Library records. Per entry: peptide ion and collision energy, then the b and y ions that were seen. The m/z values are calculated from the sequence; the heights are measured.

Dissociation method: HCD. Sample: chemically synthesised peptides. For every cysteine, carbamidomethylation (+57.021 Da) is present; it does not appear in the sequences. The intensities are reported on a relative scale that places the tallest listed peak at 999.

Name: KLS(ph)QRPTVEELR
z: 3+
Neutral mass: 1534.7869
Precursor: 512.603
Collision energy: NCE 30
Ion m/z    Int.       annotation
================================
175.119    287        y1
242.186    356        b2
288.203    999        y2
347.176    207        b5++
417.246    126        y3
422.232    149        y7++
500.283    218        y8++
546.288    218        y4
560.282    57         b9++
564.312    815        y9++
624.803    195        b10++
645.357    161        y5
647.811    425        y10++
746.404    80         y6
843.457    528        y7

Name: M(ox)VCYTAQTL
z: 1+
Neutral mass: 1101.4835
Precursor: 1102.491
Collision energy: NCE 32
Ion m/z    Int.       annotation
================================
132.102    20         y1
233.150    20         y2
247.111    260        b2
361.208    30         y3
407.142    999        b3
570.205    90         b4
671.253    110        b5
742.290    60         b6
870.348    30         b7

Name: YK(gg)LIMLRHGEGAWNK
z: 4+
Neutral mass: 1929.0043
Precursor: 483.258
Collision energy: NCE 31
Ion m/z    Int.       annotation
================================
136.074    420        immonium Y
147.113    170        y1
259.640    30         y4++
261.156    160        y2
389.872    20         y10+++
390.559    20         b8+++
406.208    120        b2
447.235    160        y3
449.712    20         y8++
452.580    140        b10+++
471.247    70         y12+++
471.587    90         b11+++
495.266    30         b12+++
508.942    190        y13+++
516.805    30         b7++
518.272    60         y4
519.293    210        b3
527.763    80         y9++
575.294    310        y5
584.305    350        y10++
589.654    80         y14+++
595.307    20         b14+++
632.377    60         b4
649.825    999        y11++
678.366    110        b10++
704.336    30         y6
706.367    340        y12++
706.877    370        b11++
742.396    160        b12++
761.358    50         y7
762.909    350        y13++
763.417    320        b5
835.435    40         b13++

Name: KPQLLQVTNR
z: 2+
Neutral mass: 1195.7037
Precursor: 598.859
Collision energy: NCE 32
Ion m/z    Int.       annotation
================================
175.119    210        y1
226.155    290        b2
289.162    40         y2
354.214    110        b3
390.210    140        y3
467.298    110        b4
486.285    30         y8++
489.278    180        y4
534.812    999        y9++
580.382    90         b5
617.337    450        y5
708.440    40         b6
730.421    569        y6
807.509    40         b7
843.505    659        y7
908.556    20         b8
971.563    509        y8
1022.599   20         b9
1068.616   809        y9

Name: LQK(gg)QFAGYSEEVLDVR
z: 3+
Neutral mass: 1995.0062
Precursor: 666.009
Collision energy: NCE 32
Ion m/z    Int.       annotation
================================
175.119    230        y1
242.150    210        b2
274.187    999        y2
389.214    170        y3
484.288    100        b3
502.298    370        y4
569.288    40         b9++
601.367    430        y5
730.409    659        y6
759.415    110        b5
830.452    90         b6
859.452    410        y7
877.939    180        y14++
887.473    140        b7
946.484    739        y8
1050.537   60         b8
1109.547   120        y9
1166.569   270        y10
1237.606   100        y11
1384.674   50         y12

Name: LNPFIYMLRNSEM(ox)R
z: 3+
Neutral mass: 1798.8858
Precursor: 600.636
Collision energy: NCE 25
Ion m/z    Int.       annotation
================================
228.134    200        b2
322.154    10         y2
526.752    20         y8++
608.284    130        y9++
664.826    120        y10++
738.360    90         y11++
786.887    999        y12++
843.908    50         y13++

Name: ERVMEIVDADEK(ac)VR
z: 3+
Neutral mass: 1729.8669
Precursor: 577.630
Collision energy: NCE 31
Ion m/z    Int.       annotation
================================
175.119    140        y1
274.187    100        y2
323.155    20         b5++
444.293    160        y3
516.260    80         b4
573.336    360        y4
645.302    899        b5
688.362    500        y5
758.387    999        b6
759.400    509        y6
857.455    140        b7
874.427    939        y7
972.482    200        b8
973.495    200        y8
1158.546   20         b10

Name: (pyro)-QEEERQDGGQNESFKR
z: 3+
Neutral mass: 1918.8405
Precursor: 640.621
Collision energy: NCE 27
Ion m/z    Int.       annotation
================================
175.119    260        y1
241.082    360        b2
269.161    240        y4++
303.214    80         y2
333.682    80         y5++
370.124    190        b3
390.704    380        y6++
450.282    170        y3
454.733    110        y7++
478.191    50         b8++
483.244    230        y8++
499.167    70         b4
506.702    140        b9++
511.754    999        y9++
537.314    859        y4
569.268    450        y10++
570.731    50         b10++
627.753    160        b11++
633.297    70         y11++
655.268    340        b5
666.357    519        y5
692.274    240        b12++
711.348    190        y12++
775.869    160        y13++
780.400    799        y6
783.327    440        b6
840.390    50         y14++
898.354    679        b7
908.458    100        y7
955.375    310        b8
965.480    60         y8
1012.397   370        b9
1022.501   70         y9
1137.528   60         y10
1140.455   320        b10
1254.498   80         b11
1383.541   70         b12

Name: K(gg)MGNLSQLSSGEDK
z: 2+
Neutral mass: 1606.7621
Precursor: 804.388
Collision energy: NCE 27
Ion m/z    Int.       annotation
================================
147.113    110        y1
262.140    190        y2
374.186    390        b2
391.182    40         y3
431.207    130        b3
448.204    160        y4
535.236    250        y5
545.250    110        b4
622.268    500        y6
658.334    290        b5
735.352    310        y7
745.366    80         b6
863.411    160        y8
873.425    80         b7
950.443    659        y9
986.509    150        b8
1063.527   260        y10
1073.541   70         b9
1160.573   40         b10
1177.570   140        y11
1234.591   999        y12
1346.637   100        b12
1365.631   210        y13
1461.664   60         b13

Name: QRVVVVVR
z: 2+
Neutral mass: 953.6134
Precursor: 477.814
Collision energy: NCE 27
Ion m/z    Int.       annotation
================================
175.119    999        y1
274.187    77         y2
285.167    154        b2
341.224    51         b6++
373.256    154        y3
413.785    102        y7++
472.324    256        y4
483.304    51         b4
571.393    230        y5
582.372    179        b5
670.461    512        y6
681.441    538        b6
780.509    717        b7

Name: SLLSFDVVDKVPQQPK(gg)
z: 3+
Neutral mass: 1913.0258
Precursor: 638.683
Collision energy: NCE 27
Ion m/z    Int.       annotation
================================
201.123    649        b2
261.156    110        y1
314.207    80         b3
356.193    40         y5++
358.208    999        y2
401.239    40         b4
486.267    60         y3
552.800    30         b10++
576.822    50         y9++
614.326    120        y4
711.378    589        y5
757.404    130        y12++
800.920    330        y13++
810.447    90         y6
857.462    519        y14++
938.542    50         y7
1053.569   130        y8
1104.594   60         b10
1152.637   100        y9
1203.662   60         b11